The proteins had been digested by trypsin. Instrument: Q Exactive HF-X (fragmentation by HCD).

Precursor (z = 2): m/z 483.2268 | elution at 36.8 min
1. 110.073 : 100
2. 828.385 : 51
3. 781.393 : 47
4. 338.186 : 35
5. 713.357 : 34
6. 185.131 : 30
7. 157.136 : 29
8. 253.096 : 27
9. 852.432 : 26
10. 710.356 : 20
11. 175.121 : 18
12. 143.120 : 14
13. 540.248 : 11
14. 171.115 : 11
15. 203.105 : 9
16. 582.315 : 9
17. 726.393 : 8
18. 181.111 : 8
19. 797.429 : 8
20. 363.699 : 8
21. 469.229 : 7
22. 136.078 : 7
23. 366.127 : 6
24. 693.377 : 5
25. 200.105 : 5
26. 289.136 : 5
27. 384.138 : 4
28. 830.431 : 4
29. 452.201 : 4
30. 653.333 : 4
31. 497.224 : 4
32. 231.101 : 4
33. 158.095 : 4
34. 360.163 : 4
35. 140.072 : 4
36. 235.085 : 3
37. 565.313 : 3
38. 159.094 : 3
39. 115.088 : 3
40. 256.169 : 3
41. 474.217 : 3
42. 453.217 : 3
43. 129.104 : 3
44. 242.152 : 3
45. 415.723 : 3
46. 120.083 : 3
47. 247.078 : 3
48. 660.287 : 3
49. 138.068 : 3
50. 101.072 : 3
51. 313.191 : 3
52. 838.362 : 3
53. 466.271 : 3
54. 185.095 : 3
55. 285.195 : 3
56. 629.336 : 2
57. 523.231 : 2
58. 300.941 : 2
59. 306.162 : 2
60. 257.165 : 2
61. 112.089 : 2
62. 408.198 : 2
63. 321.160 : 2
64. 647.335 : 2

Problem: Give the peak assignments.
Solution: y1 +R = 175.12; y2 +M = 306.16; y3 +Y = 469.23; y4 +L = 582.32; y5 +M = 713.36; y6 +D = 828.39; b2 +HD = 253.10; b3 +M = 384.14; b4 +L = 497.22; b5 +Y = 660.29; y1-NH3 = 158.10; y2-NH3 = 289.14; y3-NH3 = 452.20; b2-H2O = 235.09; b3-H2O = 366.13; precursor-H2O 2+ = 474.22; internal DM = 247.08; internal DML = 360.16; internal MLY = 408.20; internal DMLY = 523.23; imm. H = 110.07; imm. R-NH3 = 112.09; imm. Y = 136.08

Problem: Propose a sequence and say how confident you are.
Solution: HDMLYMR
Confidence: high
Likely co-fragmented peptide: IAAGLSDYR [z=2] - b2 = 185.13; b3 = 256.17; b4 = 313.19; y2 = 338.19; y3 = 453.22; y4 = 540.25; y5 = 653.33; y6 = 710.36; y7 = 781.39; y8 = 852.43